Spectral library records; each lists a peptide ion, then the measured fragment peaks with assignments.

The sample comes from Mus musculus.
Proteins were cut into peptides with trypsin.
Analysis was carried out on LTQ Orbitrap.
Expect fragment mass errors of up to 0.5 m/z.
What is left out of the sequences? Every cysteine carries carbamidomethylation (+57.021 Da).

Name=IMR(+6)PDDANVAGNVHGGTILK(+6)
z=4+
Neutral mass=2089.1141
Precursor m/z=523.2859
mass  Relative intensity  ion
369.27  3
383.39  2
391.35  9  y12+++
392.46  2
403.21  7
403.99  2
429.43  3
436.29  3
450.78  5
451.68  8
460.34  15  b8++
468.20  4
469.15  3
469.83  2
474.87  10
475.73  3
477.93  5
478.79  6
480.01  3
486.97  18
487.96  13
490.46  2
492.70  5
493.67  4
496.00  7
498.81  18
499.57  8
501.20  45  y10++
501.98  18
503.42  2
504.62  4
505.54  13
507.57  2
508.23  3
509.74  33  b9++
510.52  17
511.72  6
512.93  2
514.21  15
514.93  14
516.68  2
528.11  2
536.99  100  y11++
537.87  3
545.64  6
567.31  6
586.38  16  y12++
587.06  8
599.06  3
610.45  9
615.91  5
616.58  4
635.10  3
643.69  11  y13++
654.17  11
660.00  6
662.77  3
734.48  2
804.27  2
805.38  6  b7+
806.47  2  b7+ isotope
873.53  3
919.43  6  b8+
920.60  2  b8+ isotope
END
P(correct): 99%

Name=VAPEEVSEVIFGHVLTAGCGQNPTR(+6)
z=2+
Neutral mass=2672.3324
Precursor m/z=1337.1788
mass  Relative intensity  ion
455.31  7
493.17  5  y4+
625.18  6  b6+
678.39  8  y6+
838.31  9  y7+
841.27  8  b8+
883.33  6
895.32  53  y8+
896.36  8  y8+ isotope
931.50  6
940.28  15  b9+
954.35  6
966.30  46  y9+
967.38  9  y9+ isotope
1025.31  10
1035.44  5  b10-H2O+
1053.35  10  b10+
1067.41  56  y10+
1068.59  19  y10+ isotope
1074.61  10  y20++
1138.93  11  y21++ or b22-H2O++
1180.50  84  y11+
1181.56  18  y11+ isotope
1200.44  11  b11+
1243.37  20
1251.97  66  y23++
1252.63  50
1256.56  12
1257.54  7  b12+
1276.69  8
1279.60  50  y12+
1280.68  14  y12+ isotope
1282.59  8
1293.67  97
1294.68  53
1306.35  7
1315.65  6
1319.45  19
1394.66  26  b13+
1395.70  11  b13+ isotope
1416.58  41  y13+
1417.81  19
1473.59  100  y14+
1474.77  38  y14+ isotope
1493.62  44  b14+
1494.80  28  b14+ isotope
1606.62  38  b15+
1607.78  23  b15+ isotope
1618.77  7
1620.71  93  y15+
1621.85  41  y15+ isotope
1689.61  8
1690.75  8
1707.74  7  b16+
1733.87  57  y16+
1734.92  27  y16+ isotope
1760.85  21  b17-H2O+
1761.99  9  b17-H2O+ isotope
1778.89  25  b17+
1779.91  8  b17+ isotope
1833.05  25  y17+
1833.89  10  y17+ isotope
1962.07  8  y18+
1963.16  5  y18+ isotope
END
P(correct): 99%